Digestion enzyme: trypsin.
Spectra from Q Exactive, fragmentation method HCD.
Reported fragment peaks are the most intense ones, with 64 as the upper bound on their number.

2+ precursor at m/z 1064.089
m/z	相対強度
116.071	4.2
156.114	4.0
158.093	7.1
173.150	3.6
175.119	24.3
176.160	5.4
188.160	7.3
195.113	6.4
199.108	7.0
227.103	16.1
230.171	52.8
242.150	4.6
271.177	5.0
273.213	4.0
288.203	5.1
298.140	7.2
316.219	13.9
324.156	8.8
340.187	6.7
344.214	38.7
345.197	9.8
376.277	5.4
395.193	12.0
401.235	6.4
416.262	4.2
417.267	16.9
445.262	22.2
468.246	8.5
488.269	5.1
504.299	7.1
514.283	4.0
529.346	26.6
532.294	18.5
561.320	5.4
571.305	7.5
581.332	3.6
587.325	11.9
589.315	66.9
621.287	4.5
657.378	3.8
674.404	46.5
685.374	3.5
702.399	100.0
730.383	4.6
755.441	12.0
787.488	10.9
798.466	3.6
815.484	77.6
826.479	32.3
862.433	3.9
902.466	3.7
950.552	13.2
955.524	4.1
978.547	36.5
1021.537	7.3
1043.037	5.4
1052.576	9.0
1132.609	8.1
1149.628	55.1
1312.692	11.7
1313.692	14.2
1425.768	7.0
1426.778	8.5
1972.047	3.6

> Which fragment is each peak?
702.399 = b5, 815.484 = b6, 589.315 = b4, 1149.628 = y10, 230.171 = intact tag, 674.404 = a5, 344.214 = b1, 978.547 = b7, 826.479 = y7, 529.346 = y4, 175.119 = y1, 445.262 = b2, 532.294 = b3, 417.267 = a2, 227.103 = int PE, 1313.692 = y11 iso1, 316.219 = a1, 950.552 = a7, 755.441 = y6, 395.193 = int PPEA, 1312.692 = y11, 787.488 = a6, 1052.576 = y9, 324.156 = int PPE, 468.246 = int PELQ, 1426.778 = y12 iso1, 1132.609 = y10-NH3, 571.305 = b4-H2O, 298.140 = int PEA, 158.093 = y1-NH3, 504.299 = a3, 1425.768 = y12, 199.108 = int PE-CO, 340.187 = int PEL, 195.113 = int PP, 561.320 = a4, 288.203 = y2, 271.177 = y2-NH3, 242.150 = int LQ, 621.287 = int PPEAPE, 416.262 = y3, 955.524 = y8, 514.283 = b3-H2O, 581.332 = int PELQI, 685.374 = b5-NH3

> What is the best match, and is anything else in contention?
[+229.1629]-NTSGLLYPPEAPELQIR
Match confidence: confident
Alternatives: none found

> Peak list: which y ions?
y1, y2, y3, y4, y6, y7, y8, y9, y10, y11 and y12.

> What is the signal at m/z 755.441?
mz=755.441; ion=y6; description=the last 6 residues (PELQIR), charge 1+